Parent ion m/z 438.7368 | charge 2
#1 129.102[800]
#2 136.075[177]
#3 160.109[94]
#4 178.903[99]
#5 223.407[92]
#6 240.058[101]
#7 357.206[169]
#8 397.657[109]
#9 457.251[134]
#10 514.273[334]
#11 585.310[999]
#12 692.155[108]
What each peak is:
ion	m/z
y6	585.310
y5	514.273
imm. Y	136.075
y7++	357.206
y4	457.251
Matches:
* YKAGPQGR (99%)
PTMs: none | Bonds covered: 4 of 7 | Protein: Large ribosomal subunit protein uL22 (rplV, A0A4P9C8J4) | Residues whose order the peaks leave open: P5-R8

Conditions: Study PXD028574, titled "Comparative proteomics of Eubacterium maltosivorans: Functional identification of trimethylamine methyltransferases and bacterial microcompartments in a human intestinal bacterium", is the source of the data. The material is from Eubacterium maltosivorans. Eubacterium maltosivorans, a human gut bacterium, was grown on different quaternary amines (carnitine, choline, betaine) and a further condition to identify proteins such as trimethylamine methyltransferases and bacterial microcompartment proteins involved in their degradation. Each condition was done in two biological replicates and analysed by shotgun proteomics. Sample details: material: cells; medium: basal medium with 2.5 g/L peptone and 2.5 g/L yeast extract; treatment: choline; dose: 20 mM; time: late exponential phase. The proteins had been digested by trypsin. The spectra come from Orbitrap Exploris 480, and fragmentation was by HCD.